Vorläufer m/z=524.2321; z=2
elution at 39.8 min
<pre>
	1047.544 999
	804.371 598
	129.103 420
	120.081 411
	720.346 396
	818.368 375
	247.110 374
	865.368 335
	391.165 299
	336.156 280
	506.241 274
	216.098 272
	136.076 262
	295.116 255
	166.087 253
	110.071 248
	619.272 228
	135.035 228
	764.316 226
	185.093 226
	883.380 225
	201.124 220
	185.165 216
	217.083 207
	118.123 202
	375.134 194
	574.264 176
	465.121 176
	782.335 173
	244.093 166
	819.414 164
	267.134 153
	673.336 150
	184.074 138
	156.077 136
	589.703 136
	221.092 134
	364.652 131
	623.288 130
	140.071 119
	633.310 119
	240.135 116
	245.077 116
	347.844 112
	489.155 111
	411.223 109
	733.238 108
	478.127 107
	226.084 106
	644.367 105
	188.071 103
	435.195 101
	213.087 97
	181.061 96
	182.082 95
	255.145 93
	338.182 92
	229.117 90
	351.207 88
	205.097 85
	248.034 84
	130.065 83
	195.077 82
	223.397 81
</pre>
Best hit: NEMVTHPGY
Certainty: 0.99
Other candidates: none in contention
Formula: C45H66N12O15S | Mass error: +0.5 ppm | Cleavages seen: 5 of 8 | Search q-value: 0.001 | Protein: TBC1 domain family member 9B (TBC1D9B, Q66K14) | Species: Homo sapiens | Residues the ladder does not order: N1-E2, T5-H6, P7-G8
Labelled peaks: y_1 (182.082), y_3 (336.156), y_5 (574.264), y_6 (673.336), y_7 (804.371), b_2 (244.093), b_3 (375.134), y_2-H2O (221.092), b_2-H2O (226.084), a_2 (216.098), VTH internal (338.182), imm(H) (110.071), imm(Y) (136.076)

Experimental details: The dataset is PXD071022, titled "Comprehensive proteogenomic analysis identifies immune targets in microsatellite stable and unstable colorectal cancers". The specimen is from Homo sapiens. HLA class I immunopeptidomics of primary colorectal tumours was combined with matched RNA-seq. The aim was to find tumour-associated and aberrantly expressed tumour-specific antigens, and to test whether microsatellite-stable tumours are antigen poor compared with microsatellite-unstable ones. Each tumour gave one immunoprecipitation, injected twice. The sample: material: primary tumor tissue (large intestine); clinical group: colorectal adenocarcinoma; extract: HLA class I peptides (W6/32 immunoprecipitation). No protease was added before measurement. Measured on Orbitrap Ascend.